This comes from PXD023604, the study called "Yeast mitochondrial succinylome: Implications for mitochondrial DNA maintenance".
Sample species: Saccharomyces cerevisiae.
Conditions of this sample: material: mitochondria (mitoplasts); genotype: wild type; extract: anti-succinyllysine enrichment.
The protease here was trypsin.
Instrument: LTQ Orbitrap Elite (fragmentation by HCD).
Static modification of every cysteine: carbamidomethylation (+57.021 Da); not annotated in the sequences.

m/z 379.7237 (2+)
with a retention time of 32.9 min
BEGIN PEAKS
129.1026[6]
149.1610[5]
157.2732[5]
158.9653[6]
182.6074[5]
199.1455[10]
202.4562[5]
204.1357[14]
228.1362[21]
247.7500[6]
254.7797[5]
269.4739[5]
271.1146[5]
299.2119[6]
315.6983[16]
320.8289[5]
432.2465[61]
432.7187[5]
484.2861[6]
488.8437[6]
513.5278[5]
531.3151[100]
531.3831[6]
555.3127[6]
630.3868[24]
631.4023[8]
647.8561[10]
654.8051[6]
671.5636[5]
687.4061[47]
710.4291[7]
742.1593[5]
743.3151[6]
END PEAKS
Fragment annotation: 129.1026 is y(1)-H2O; 199.1455 is int(VV); 204.1357 is y(2); 228.1362 is b(3); 315.6983 is y(5)(2+); 432.2465 is y(3); 531.3151 is y(4); 555.3127 is b(5); 630.3868 is y(5); 687.4061 is y(6)
Match: AGVVK(succ)GK
Estimated confidence: 99%
Mods: succinylation on K5
Precursor error: -0.7 ppm
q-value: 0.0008
Organism: Saccharomyces cerevisiae
Neutral mass: 757.433 Da